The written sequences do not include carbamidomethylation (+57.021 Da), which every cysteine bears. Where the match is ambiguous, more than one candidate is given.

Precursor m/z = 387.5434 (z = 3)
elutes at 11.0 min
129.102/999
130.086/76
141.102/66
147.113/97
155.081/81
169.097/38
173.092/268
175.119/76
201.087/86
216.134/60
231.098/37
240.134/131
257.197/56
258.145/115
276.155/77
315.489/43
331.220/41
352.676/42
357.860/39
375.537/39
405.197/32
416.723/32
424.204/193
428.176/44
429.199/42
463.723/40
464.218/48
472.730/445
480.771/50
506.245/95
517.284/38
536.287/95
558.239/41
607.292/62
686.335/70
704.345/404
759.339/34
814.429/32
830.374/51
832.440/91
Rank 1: AEKKPTTEEK
Confidence: 99%
Matched intensity: 64%; Bond coverage: 8 of 9; Precursor neutral mass: 1159.608 Da; Stretches of unproven order: A1-E2
Interpreted peaks:
m/z 129.102: y(1)-H2O
m/z 130.086: y(1)-NH3
m/z 147.113: y(1)
m/z 173.092: a(2)
m/z 201.087: b(2)
m/z 258.145: y(2)-H2O
m/z 276.155: y(2)
m/z 352.676: y(6)++
m/z 405.197: y(3)
m/z 416.723: y(7)++
m/z 429.199: internal PTTE
m/z 480.771: y(8)++
m/z 506.245: y(4)
m/z 536.287: y(9)-H2O++
m/z 558.239: internal PTTEE
m/z 607.292: y(5)
m/z 686.335: y(6)-H2O
m/z 704.345: y(6)
m/z 814.429: y(7)-H2O
m/z 832.440: y(7)

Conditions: The sample was taken from Homo sapiens. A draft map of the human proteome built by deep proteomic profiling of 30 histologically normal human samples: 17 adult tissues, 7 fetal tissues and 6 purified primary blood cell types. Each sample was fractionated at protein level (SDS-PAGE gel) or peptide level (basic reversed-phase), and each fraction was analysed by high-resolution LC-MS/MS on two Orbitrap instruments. These are HCD spectra.